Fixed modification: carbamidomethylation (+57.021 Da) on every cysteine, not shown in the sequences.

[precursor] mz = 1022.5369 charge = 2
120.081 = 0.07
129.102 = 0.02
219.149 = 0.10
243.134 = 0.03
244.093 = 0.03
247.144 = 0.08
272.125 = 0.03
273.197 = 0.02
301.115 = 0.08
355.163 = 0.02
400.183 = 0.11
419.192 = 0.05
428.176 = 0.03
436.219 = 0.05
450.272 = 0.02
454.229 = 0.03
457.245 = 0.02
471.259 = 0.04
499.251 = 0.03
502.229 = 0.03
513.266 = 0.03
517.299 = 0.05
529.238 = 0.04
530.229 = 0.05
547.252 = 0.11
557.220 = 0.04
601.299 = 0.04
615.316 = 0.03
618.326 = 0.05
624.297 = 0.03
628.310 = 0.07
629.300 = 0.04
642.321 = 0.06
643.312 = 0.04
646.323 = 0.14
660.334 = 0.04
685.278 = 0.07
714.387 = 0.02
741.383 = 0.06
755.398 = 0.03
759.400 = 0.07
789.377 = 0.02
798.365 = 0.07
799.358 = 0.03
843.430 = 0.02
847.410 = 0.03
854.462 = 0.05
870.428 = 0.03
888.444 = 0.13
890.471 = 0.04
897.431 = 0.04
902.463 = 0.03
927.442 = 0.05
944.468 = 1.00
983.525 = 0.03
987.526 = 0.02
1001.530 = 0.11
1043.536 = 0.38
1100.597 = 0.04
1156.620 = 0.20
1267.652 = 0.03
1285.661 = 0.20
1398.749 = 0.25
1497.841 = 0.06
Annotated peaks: y4 517.299; y7 +SNE 847.410; y8 +P 944.468; y9 +V 1043.536; y10 +I 1156.620; y11 +E 1285.661; b2 +FV 247.144; b4 +GD 419.192; b5 +Q 547.252; b6 +V 646.323; b7 +L 759.400; b8 +E 888.444; b9 +I 1001.530; b10 +V 1100.597; y1-H2O 129.102; y8-NH3 927.442; y9-H2O 2+ 513.266; b5-H2O 529.238; b5-NH3 530.229; b6-H2O 628.310; b6-NH3 629.300; b8-H2O 870.428; b9-H2O 983.525; b12-NH3 1267.652; a2 219.149; a6 618.326; int. LE 243.134; int. DQ 244.093; int. VGD 272.125; int. GDQ 301.115; int. VGDQ 400.183; int. PSNE 428.176; int. PSNEE 557.220; int. PSNEEQ 685.278; Imm-F 120.081
Proposed peptides: {"FVGDQVLEIVPSNEEQIK": 0.99}
Mods: none
Backbone bonds with an ion: 10 of 17
Protein match: Carboxypeptidase A2 (CPA2, P48052)
Position in protein: 22-39
Species: Homo sapiens
Observed mass: 2043.059 Da
Residues the ladder does not order: F1-V2, G3-D4, S12-E14, E15-K18

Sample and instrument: The sample derives from Homo sapiens. The fragments were produced by HCD.